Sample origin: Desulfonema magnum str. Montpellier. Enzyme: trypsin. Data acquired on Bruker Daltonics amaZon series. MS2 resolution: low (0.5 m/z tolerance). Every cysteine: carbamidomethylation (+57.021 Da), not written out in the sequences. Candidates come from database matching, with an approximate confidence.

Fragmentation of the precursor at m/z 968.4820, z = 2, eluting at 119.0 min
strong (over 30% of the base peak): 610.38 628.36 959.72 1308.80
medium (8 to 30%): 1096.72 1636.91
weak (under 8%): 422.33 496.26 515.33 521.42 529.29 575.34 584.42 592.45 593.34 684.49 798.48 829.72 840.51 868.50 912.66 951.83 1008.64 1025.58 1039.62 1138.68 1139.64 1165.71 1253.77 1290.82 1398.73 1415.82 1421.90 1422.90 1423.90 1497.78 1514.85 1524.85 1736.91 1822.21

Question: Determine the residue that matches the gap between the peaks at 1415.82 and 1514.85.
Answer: Gap 99.03: valine (V), residue mass 99.07.

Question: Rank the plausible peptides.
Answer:
- AEVNTLPDGQLNYVFQK [high]

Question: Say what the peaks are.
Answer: y_3 (422.33), y_4 (521.42), y_5 (684.49), y_6 (798.48), y_9 (1096.72), y_11 (1308.80), y_12 (1421.90), y_14 (1636.91), y_15(2+) (868.50), b_5 (515.33), b_6 (628.36), b_8 (840.51), b_10 (1025.58), b_11 (1138.68), b_13 (1415.82), b_14 (1514.85), b_6-H2O (610.38), b_13-NH3 (1398.73), b_14-NH3 (1497.78), p-H2O(2+) (959.72), y_12+i (1422.90)